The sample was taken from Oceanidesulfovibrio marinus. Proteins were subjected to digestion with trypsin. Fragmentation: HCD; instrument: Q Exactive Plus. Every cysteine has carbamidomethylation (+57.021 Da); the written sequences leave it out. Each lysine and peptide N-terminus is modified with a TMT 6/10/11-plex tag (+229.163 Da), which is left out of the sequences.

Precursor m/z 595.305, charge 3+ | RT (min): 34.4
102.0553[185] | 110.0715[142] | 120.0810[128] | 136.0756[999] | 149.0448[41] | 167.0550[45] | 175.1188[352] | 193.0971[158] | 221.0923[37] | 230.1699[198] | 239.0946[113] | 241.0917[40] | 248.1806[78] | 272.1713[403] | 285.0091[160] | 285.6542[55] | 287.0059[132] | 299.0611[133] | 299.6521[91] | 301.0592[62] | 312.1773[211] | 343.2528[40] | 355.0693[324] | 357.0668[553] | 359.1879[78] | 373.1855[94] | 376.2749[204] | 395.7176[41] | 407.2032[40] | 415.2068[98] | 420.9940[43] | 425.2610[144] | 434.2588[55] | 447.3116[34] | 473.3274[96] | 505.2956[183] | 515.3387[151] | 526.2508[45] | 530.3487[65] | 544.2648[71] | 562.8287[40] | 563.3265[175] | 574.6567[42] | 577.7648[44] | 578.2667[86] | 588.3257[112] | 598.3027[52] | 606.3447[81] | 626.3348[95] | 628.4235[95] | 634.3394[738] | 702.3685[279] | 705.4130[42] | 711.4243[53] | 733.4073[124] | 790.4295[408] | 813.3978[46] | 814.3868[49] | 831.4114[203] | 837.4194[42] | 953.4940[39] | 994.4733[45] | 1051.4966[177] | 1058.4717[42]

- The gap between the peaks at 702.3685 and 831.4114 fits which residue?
  Spacing 129.0429 -> glutamate (E), residue mass 129.0426.

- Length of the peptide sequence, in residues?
  13 amino acid residues.

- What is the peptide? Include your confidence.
  FGAEVGYENYLHR [almost certain]

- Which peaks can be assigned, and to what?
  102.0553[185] [immonium E] | 110.0715[142] [immonium H] | 120.0810[128] [immonium F] | 136.0756[999] [immonium Y] | 149.0448[41] [n/a] | 167.0550[45] [n/a] | 175.1188[352] [y1+] | 193.0971[158] [int. GY-CO] | 221.0923[37] [int. GY] | 230.1699[198] [whole tag] | 239.0946[113] [n/a] | 241.0917[40] [n/a] | 248.1806[78] [n/a] | 272.1713[403] [n/a] | 285.0091[160] [n/a] | 285.6542[55] [n/a] | 287.0059[132] [n/a] | 299.0611[133] [n/a] | 299.6521[91] [n/a] | 301.0592[62] [n/a] | 312.1773[211] [y2+] | 343.2528[40] [n/a] | 355.0693[324] [n/a] | 357.0668[553] [n/a] | 359.1879[78] [n/a] | 373.1855[94] [n/a] | 376.2749[204] [n/a] | 395.7176[41] [n/a] | 407.2032[40] [y6-H2O++] | 415.2068[98] [n/a] | 420.9940[43] [n/a] | 425.2610[144] [y3+] | 434.2588[55] [b2+] | 447.3116[34] [n/a] | 473.3274[96] [n/a] | 505.2956[183] [b3+] | 515.3387[151] [n/a] | 526.2508[45] [y8++] | 530.3487[65] [n/a] | 544.2648[71] [n/a] | 562.8287[40] [n/a] | 563.3265[175] [n/a] | 574.6567[42] [n/a] | 577.7648[44] [n/a] | 578.2667[86] [n/a] | 588.3257[112] [y4+] | 598.3027[52] [n/a] | 606.3447[81] [a4+] | 626.3348[95] [n/a] | 628.4235[95] [n/a] | 634.3394[738] [b4+] | 702.3685[279] [y5+] | 705.4130[42] [a5+] | 711.4243[53] [n/a] | 733.4073[124] [b5+] | 790.4295[408] [b6+] | 813.3978[46] [y6-H2O+] | 814.3868[49] [y6-NH3+] | 831.4114[203] [y6+] | 837.4194[42] [n/a] | 953.4940[39] [b7+] | 994.4733[45] [y7+] | 1051.4966[177] [y8+] | 1058.4717[42] [n/a]

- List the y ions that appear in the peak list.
  y1, y2, y3, y4, y5, y6, y7 and y8.

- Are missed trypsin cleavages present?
  None present.

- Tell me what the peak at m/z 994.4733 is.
  m/z 994.4733 is identified as y7+, representing the last 7 residues (YENYLHR), charge 1+.

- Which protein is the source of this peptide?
  Beta-barrel porin 2 (E8L03_20175, A0ABX6NK90), residues 181 to 193.